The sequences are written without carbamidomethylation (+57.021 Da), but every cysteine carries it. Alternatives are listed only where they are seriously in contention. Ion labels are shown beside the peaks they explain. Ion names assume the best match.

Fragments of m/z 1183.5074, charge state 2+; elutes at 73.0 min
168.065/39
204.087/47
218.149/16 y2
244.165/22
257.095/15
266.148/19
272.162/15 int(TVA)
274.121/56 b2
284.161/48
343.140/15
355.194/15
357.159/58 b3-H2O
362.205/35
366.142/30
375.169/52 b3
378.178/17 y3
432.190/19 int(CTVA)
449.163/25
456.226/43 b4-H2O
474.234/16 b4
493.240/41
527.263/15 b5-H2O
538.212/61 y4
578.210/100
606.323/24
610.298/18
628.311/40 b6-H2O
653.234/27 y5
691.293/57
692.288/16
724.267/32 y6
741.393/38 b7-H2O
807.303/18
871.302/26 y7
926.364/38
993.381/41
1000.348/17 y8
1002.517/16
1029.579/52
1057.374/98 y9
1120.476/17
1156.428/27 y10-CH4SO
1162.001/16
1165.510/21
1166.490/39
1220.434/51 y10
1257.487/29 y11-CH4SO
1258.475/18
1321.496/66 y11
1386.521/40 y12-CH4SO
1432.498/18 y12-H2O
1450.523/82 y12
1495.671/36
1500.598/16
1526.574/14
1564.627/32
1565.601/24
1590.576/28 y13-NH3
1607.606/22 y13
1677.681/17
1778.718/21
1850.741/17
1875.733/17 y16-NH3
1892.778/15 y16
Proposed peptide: LCTVATLR(cit)ETYGEM(ox)ADCCAK, good
Elemental formula: C95H156N26O36S4 | Calculated monoisotopic mass: 2365.0058 Da | Mass error: -2.4 ppm | Matched intensity: 50% | Bonds covered: 15 of 19 | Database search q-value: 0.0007 | Protein match: Albumin (ALB, P02768) | Protein positions: 98-117 | Measured neutral mass: 2365.000 Da | Residues whose order the peaks leave open: L1-C2, A5-L7, A19-K20

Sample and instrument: The sample was sourced from Homo sapiens. Human fingertip amputations were treated with a silicone finger cap with a reservoir from which wound fluid was collected at regular intervals during regeneration. Wound fluid proteomes were profiled by gel-based LC-MS/MS to characterize four clinically defined regeneration phases (coagulation, hypergranulation, proliferation, epithelialization). Each wound fluid sample was separated on a gel and cut into several regions that were measured separately. The sample: material: wound fluid; clinical group: fingertip amputation wound; treatment: silicone finger cap. Protease for the digest: trypsin. The data come from Q Exactive HF.